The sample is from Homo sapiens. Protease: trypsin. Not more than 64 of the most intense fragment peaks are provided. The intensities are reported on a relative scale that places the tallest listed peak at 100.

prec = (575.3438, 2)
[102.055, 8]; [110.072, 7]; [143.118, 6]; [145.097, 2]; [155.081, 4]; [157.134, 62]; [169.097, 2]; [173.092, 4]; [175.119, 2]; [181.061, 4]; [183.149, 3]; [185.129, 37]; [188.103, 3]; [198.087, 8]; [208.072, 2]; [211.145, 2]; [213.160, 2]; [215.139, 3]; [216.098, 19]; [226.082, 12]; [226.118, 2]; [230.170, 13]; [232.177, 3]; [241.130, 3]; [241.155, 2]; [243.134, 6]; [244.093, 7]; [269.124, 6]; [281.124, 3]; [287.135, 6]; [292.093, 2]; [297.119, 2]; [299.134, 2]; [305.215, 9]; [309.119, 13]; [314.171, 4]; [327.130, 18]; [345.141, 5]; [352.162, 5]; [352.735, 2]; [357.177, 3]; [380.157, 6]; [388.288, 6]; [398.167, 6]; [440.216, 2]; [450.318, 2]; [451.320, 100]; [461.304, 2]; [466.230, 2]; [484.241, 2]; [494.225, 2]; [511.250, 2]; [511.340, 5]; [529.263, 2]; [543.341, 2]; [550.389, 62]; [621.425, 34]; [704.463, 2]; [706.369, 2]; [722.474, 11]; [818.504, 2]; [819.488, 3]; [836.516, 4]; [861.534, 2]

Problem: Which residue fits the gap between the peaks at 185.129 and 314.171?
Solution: The step is 129.042; glutamate (E) has residue mass 129.043 and matches it.

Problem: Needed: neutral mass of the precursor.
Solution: Result 1148.673 Da; calc: (m/z − 1.00728) × 2.

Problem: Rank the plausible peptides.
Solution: {"ALENTAVK(+304.21)": 0.99}

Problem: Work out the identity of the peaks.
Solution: 102.055 is imm(E), 145.097 is int TA-CO, 155.081 is int TA-H2O, 157.134 is a2, 173.092 is int TA, 185.129 is b2, 188.103 is int NT-CO, 198.087 is int NT-H2O, 215.139 is int LE-CO, 216.098 is int NT, 226.082 is int EN-H2O, 243.134 is int LE, 244.093 is int EN, 269.124 is int NTA-H2O, 287.135 is int NTA, 305.215 is cleaved tag, 314.171 is b3, 327.130 is int ENT-H2O, 345.141 is int ENT, 352.735 is y4-H2O++, 357.177 is int LEN, 451.320 is y1, 511.250 is b5-H2O, 529.263 is b5, 550.389 is y2, 621.425 is y3, 704.463 is y4-H2O, 722.474 is y4, 818.504 is y5-H2O, 819.488 is y5-NH3, 836.516 is y5

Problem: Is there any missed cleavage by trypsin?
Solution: None were missed.

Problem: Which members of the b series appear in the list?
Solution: b2, b3 and b5.